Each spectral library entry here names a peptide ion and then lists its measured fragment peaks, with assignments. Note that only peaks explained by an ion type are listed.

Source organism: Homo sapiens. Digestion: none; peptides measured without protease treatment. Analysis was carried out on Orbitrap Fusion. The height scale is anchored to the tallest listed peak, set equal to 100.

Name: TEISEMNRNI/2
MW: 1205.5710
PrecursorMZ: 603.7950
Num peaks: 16
102.055 5 immonium E
173.129 1 int(IS-CO)
201.124 2 int(IS)
203.103 31 a(2)
213.087 3 b(2)-H2O
217.082 2 int(SE)
231.098 42 b(2)
516.288 6 y(4)
647.332 16 y(5)
759.347 1 y(6)-NH3
776.374 16 y(6)
845.394 5 y(7)-H2O
846.381 7 y(7)-NH3
863.405 100 y(7)
976.489 62 y(8)
1105.537 2 y(9)
Estimated probability: 99%

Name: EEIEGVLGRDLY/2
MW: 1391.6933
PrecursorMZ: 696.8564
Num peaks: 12
102.055 2 a(1)
136.076 8 immonium Y
231.098 16 a(2)
241.083 17 b(2)-H2O
259.093 34 b(2)
354.166 11 b(3)-H2O
623.315 30 y(5)
736.400 59 y(6)
835.471 10 y(7)
892.493 100 y(8)
1021.532 81 y(9)
1134.617 17 y(10)
Estimated probability: 99%